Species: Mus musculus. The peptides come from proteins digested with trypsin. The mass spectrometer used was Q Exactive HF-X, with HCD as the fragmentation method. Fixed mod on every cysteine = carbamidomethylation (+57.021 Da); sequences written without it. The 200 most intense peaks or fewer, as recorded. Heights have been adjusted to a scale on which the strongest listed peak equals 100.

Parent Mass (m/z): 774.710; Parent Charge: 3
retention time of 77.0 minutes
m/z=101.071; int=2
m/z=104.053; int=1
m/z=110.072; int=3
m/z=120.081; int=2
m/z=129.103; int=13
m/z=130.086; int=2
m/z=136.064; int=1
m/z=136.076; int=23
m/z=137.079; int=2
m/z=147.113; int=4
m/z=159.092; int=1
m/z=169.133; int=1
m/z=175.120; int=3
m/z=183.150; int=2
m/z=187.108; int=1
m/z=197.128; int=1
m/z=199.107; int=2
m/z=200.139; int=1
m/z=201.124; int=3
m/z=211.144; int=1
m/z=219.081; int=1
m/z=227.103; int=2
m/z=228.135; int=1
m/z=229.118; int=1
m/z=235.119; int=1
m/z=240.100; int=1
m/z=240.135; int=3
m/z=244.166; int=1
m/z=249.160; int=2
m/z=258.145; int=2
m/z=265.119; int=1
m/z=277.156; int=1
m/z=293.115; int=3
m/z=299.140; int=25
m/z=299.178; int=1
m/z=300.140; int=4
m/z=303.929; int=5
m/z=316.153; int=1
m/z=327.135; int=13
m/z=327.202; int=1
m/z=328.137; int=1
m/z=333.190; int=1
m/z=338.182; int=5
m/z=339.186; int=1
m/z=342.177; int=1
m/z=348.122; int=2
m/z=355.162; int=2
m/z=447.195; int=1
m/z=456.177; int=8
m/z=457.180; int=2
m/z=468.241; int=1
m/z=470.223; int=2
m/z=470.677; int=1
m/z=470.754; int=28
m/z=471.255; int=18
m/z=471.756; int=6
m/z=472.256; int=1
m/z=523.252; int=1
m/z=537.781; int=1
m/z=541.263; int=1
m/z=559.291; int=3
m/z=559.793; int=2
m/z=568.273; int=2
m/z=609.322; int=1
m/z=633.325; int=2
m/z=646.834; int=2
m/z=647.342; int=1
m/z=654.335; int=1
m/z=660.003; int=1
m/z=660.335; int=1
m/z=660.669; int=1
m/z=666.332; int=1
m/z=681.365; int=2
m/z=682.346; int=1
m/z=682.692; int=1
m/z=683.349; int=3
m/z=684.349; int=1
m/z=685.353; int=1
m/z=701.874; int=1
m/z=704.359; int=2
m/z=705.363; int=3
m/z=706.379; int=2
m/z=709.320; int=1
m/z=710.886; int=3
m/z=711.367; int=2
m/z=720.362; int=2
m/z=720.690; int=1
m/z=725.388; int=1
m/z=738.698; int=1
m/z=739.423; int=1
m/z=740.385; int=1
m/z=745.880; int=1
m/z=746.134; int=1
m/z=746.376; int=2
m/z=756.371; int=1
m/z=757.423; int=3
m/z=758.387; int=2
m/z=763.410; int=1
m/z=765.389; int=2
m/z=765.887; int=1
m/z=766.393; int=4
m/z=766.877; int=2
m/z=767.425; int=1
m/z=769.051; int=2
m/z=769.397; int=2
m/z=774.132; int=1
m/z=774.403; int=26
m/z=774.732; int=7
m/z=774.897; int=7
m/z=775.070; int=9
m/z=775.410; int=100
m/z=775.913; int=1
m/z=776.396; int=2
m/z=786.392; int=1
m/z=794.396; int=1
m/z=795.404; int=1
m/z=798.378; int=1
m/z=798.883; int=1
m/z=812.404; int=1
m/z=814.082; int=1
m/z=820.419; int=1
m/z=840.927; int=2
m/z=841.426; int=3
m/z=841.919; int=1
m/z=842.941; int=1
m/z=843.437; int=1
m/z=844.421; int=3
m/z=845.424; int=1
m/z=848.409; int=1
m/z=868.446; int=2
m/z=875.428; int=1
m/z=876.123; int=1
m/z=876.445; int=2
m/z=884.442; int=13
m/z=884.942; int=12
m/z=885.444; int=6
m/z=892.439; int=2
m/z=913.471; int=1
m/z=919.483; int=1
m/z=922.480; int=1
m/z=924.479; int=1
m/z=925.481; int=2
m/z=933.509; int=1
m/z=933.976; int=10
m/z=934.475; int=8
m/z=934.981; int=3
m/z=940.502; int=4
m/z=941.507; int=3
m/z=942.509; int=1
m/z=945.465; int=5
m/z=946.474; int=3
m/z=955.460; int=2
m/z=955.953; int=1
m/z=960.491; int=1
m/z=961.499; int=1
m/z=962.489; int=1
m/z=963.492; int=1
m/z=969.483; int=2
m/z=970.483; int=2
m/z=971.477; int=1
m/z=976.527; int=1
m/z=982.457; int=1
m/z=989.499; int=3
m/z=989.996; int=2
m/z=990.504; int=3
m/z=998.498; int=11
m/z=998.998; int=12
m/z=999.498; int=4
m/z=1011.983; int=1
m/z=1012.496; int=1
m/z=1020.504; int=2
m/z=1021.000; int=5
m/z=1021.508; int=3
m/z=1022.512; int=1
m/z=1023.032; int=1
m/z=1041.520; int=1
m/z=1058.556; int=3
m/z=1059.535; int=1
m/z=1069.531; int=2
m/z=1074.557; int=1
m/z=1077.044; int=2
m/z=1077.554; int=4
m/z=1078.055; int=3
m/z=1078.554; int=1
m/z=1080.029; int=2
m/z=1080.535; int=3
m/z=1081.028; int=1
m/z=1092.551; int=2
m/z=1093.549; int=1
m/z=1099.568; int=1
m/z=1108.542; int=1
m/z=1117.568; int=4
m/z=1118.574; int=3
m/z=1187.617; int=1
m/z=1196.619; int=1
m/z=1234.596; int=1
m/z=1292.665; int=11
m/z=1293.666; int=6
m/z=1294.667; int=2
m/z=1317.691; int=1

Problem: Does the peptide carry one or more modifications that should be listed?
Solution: None to report.

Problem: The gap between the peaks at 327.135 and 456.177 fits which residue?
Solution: Gap: 129.042 | Match: glutamate (E) | Residue mass: 129.043

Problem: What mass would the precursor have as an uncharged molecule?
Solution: Taking the proton mass 1.00728 off the m/z and then multiplying by 3 gives 2321.108 Da.

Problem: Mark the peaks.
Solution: 299.140 a2 | 136.076 imm(Y) | 884.442 y14^2 | 327.135 b2 | 884.942 y14^2+i | 998.998 y16^2+i | 998.498 y16^2 | 1292.665 y10 | 933.976 y15^2 | 456.177 b3 | 934.475 y15^2+i | 1293.666 y10+i | 885.444 y14^2+2i | 945.465 y7 | 338.182 y2 | 999.498 y16^2+2i | 300.140 a2+i | 766.393 y12-H2O^2 | 710.886 y11^2 | 989.499 y16-H2O^2 | 934.981 y15^2+2i | 841.426 y13^2+i | 175.120 y1 | 293.115 int YE | 110.072 imm(H) | 240.135 int EK-H2O | 844.421 y6 | 990.504 y16-H2O^2+2i | 1080.535 y17^2+i | 1058.556 y8 | 946.474 y7+i | 201.124 int EV-CO | 258.145 int EK | 249.160 int YL-CO | 840.927 y13^2 | 568.273 y4 | 646.834 y10^2 | 989.996 y16-H2O^2+i | 1294.667 y10+2i | 1080.029 y17^2 | 457.180 b3+i | 137.079 imm(Y)+i | 348.122 int SME | 328.137 b2+i | 104.053 imm(M) | 845.424 y6+i | 1081.028 y17^2+2i | 265.119 int TY | 219.081 int SM | 1041.520 y8-NH3 | 229.118 int EV | 235.119 int PH | 875.428 y14-H2O^2 | 339.186 y2+i | 447.195 int EVSM | 187.108 int VS | 277.156 int YL | 316.153 int EVS | 701.874 y11-H2O^2

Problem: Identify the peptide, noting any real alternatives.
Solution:
- YYEVSMEKPHLTYLTEYR 0.99

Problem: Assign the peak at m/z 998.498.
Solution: m/z 998.498, ion y16^2, the last 16 residues (EVSMEKPHLTYLTEYR), charge 2+.

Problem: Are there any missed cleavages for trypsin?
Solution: None.

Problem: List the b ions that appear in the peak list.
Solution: b2 and b3.

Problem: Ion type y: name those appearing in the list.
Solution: y1, y2, y4, y6, y7, y8, y10, y11, y13, y14, y15, y16 and y17.